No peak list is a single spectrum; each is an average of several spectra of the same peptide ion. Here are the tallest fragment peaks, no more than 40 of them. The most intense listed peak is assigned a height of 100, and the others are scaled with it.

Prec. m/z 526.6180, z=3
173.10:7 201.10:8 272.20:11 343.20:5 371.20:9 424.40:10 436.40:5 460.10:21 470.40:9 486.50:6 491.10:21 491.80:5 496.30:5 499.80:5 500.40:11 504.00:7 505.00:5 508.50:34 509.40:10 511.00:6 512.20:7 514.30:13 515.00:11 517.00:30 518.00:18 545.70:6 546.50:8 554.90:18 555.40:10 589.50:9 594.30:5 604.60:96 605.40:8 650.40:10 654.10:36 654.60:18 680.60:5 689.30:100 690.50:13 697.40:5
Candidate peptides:
  SLAVVQNDQHPTLR (0.90)
Modifications: none; Molecular formula: C67H112N22O22; Matched intensity: 56%; From protein: Protein kinase domain-containing protein ppk3 (ppk3, O13733); Position in protein: 423-436; Order not shown by the fragments: S1-L2, N7-H10, P11-R14
Ion assignments:
y12 2+ 689.30
y10 2+ 604.60
y11 2+ 654.10
y8 2+ 491.10
y12 3+ 460.10
y9 2+ 554.90
b3 272.20
b4 371.20
b5 470.40
b2 201.10
a2 173.10
y4 486.50
a4 343.20
y11 3+ 436.40

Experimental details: The sample is from Schizosaccharomyces pombe. Tandem mass spectra were obtained by CID. The fragment scans are low resolution (about ±0.5 m/z).